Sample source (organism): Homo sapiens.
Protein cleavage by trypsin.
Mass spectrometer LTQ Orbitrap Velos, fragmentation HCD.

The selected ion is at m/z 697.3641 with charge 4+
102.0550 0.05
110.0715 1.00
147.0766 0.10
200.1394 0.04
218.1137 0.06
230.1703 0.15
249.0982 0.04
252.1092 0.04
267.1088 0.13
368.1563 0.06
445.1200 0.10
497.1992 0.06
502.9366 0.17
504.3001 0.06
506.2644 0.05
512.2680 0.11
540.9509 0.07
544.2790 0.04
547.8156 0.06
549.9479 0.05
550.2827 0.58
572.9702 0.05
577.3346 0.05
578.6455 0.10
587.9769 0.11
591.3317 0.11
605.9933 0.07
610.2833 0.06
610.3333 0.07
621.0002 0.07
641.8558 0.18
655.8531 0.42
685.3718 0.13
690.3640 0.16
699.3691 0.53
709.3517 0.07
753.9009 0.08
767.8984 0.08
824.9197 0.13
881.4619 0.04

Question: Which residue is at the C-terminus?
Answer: Glutamine (Q)

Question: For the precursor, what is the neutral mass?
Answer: 2785.427 Da, from (m/z − 1.00728) × 4.

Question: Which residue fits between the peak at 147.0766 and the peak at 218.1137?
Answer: Gap 71.0371: alanine (A), residue mass 71.0371.

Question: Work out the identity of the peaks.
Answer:
y1 +Q: 147.08
y2 +A: 218.11
b4^2: 504.30
b5^2 +S: 547.82
b6^2 +S: 591.33
b7^2 +E: 655.85
b8^2 +S: 699.37
b9^2 +H: 767.90
b9^3: 512.27
b10^2 +N: 824.92
b10^3: 550.28
b11^2 +I: 881.46
b11^3: 587.98
b12^3 +V: 621.00
b8-H2O^2: 690.36
internal EH-H2O: 249.10
internal HN: 252.11
internal EH: 267.11
internal TEH: 368.16
internal TEHE: 497.20
imm E: 102.06
imm H: 110.07
whole tag: 230.17

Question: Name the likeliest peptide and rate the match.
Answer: [+229.1629]-YK[+229.1629]QESSESHNIVITEHEVAQ 99%

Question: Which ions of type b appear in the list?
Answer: b4, b5, b6, b7, b8, b9, b10, b11 and b12.